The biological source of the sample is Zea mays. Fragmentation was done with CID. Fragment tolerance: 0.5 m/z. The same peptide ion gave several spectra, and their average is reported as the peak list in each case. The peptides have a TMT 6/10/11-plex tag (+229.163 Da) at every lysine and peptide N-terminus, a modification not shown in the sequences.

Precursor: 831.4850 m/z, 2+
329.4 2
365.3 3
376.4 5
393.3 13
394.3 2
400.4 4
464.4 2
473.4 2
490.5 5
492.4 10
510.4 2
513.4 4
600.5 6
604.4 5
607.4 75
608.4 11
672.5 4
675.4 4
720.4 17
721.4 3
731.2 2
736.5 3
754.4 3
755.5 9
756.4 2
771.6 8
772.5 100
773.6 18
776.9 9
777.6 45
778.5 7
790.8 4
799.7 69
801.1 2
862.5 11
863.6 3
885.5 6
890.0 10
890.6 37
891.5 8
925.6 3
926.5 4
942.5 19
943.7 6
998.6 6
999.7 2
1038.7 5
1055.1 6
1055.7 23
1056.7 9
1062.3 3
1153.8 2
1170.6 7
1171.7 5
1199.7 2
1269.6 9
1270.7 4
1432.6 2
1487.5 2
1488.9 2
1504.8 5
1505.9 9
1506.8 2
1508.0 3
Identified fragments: 376.4 y1+ | 490.5 y2+ | 604.4 y3+ | 675.4 y4+ | 772.5 y5+ | 885.5 y6+ | 942.5 y7+ | 1055.7 y8+ | 1170.6 y9+ | 393.3 b1+ | 492.4 b2+ | 607.4 b3+ | 720.4 b4+ | 777.6 b5+ | 890.6 b6+ | 754.4 y5-H2O+ | 755.5 y5-NH3+ | 925.6 y7-NH3+ | 1038.7 y8-NH3+ | 365.3 a1+ | 464.4 a2+ | 862.5 a6+ | 1269.6 y10+ or b10-NH3+ | 394.3 b1+ isotope | 608.4 b3+ isotope | 721.4 b4+ isotope | 756.4 y5-NH3+ isotope | 773.6 y5+ isotope | 778.5 b5+ isotope | 891.5 b6+ isotope | 943.7 y7+ isotope | 1056.7 y8+ isotope | 1171.7 y9+ isotope
Hits: {"YVDIGIPANNK": "99%"}
Calculated monoisotopic mass: 1660.9554 Da